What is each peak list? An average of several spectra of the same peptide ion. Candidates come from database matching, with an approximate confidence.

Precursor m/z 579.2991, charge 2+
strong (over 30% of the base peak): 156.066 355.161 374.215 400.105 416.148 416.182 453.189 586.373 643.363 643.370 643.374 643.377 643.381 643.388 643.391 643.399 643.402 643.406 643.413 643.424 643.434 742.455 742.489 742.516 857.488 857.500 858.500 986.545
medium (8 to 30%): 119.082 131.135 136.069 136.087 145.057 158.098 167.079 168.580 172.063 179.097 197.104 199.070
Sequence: GNEDVGLVQAR
Confidence in the match: 99%
Modified residues: none
Formula: C47H80N16O18
Monoisotopic mass: 1156.5836 Da
Residues the ladder does not order: G1-N2, L7-V8, Q9-R11
Peaks accounted for: 374.215 y3 | 586.373 y5 | 643.388 y6 | 742.455 y7 | 857.488 y8 | 986.545 y9 | 416.148 b4 | 158.098 y1-NH3 | 858.500 y8 13C

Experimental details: Sample from Zea mays. Note that fragmentation was by CID.